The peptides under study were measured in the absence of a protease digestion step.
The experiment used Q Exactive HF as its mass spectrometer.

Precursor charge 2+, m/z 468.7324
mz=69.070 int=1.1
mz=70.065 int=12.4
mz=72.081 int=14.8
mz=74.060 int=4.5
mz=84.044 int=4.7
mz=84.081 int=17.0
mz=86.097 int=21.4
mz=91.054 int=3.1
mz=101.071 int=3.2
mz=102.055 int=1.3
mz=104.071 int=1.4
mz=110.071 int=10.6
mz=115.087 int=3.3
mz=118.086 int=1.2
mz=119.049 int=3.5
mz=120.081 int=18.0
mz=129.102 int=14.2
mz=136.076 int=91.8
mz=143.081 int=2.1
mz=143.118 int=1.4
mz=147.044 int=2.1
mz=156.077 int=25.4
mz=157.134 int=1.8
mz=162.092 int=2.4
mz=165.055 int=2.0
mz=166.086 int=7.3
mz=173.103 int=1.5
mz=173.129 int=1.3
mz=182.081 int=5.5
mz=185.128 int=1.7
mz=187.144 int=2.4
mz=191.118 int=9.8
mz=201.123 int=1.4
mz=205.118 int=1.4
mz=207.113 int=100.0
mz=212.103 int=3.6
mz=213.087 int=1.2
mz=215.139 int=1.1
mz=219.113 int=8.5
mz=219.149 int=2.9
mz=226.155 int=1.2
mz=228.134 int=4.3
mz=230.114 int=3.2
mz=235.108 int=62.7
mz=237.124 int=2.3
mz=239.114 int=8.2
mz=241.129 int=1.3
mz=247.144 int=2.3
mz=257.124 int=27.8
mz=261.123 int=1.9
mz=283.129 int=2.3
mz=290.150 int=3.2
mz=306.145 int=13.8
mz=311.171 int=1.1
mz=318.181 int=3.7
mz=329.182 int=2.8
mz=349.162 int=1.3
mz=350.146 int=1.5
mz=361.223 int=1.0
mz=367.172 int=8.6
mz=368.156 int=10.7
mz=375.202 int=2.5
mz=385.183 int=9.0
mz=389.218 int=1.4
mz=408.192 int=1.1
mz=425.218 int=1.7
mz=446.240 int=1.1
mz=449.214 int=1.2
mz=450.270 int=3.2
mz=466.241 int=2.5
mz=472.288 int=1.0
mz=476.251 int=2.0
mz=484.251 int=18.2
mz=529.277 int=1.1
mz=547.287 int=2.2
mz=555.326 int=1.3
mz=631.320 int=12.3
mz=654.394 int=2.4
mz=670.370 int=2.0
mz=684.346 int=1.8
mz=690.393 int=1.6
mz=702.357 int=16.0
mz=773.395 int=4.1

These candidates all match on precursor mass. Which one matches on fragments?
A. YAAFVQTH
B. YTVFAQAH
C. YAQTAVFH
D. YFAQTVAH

A - YAAFVQTH.

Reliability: 99%
Assigned peaks:
72.081 imm(V)
74.060 imm(T)
84.044 imm(Q-NH3)
101.071 imm(Q)
110.071 imm(H)
115.087 internal AA-CO
120.081 imm(F)
136.076 imm(Y)
143.081 internal AA
156.077 y1
191.118 internal AF-CO
207.113 a2
212.103 internal QT-H2O
219.113 internal AF
219.149 internal FV-CO
228.134 internal VQ
230.114 internal QT
235.108 b2
239.114 y2-H2O
247.144 internal FV
257.124 y2
290.150 internal AAF
306.145 b3
311.171 internal VQT-H2O
318.181 internal AFV
329.182 internal VQT
367.172 y3-H2O
368.156 y3-NH3
375.202 internal FVQ
385.183 y3
389.218 internal AAFV
446.240 internal AFVQ
466.241 y4-H2O
476.251 internal FVQT
484.251 y4
631.320 y5
684.346 y6-H2O
702.357 y6
773.395 y7